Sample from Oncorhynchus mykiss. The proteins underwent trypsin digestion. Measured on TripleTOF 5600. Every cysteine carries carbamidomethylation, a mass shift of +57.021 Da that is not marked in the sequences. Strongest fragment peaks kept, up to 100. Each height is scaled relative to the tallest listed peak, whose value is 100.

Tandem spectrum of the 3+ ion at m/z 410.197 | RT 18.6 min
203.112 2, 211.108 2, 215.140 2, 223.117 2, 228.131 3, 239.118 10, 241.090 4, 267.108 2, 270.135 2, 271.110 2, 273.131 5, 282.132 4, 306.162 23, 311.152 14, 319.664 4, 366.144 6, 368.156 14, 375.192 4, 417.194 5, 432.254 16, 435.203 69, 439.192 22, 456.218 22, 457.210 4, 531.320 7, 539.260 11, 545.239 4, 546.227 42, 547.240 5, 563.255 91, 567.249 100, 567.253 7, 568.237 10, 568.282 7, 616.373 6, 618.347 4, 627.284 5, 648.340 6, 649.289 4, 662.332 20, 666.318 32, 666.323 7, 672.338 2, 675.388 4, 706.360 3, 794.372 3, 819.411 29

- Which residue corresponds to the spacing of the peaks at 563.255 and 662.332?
  A residue mass of 99.068, that of valine (V), matches the observed gap of 99.077.

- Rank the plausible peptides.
  THEAQVQEMR
Match confidence: 99%

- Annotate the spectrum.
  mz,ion
563.26,y4
435.20,y3
546.23,y4-NH3
306.16,y2
439.19,b4
662.33,y5
368.16,b3
539.26,a5
239.12,b2
666.32,b6
567.25,b5
417.19,y3-H2O
273.13,y4-H2O²⁺
282.13,y4²⁺
649.29,b6-NH3
545.24,y4-H2O
794.37,b7
267.11,internal HE

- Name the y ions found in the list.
  y2, y3, y4 and y5.

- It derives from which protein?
  Myosin motor domain-containing protein (GSONMT00015812001, A0A060XNK2), residues 1253 to 1262; the same sequence is also encoded elsewhere (other genes: 3).

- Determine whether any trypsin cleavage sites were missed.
  It has none.

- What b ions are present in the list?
  b2, b3, b4, b5, b6 and b7.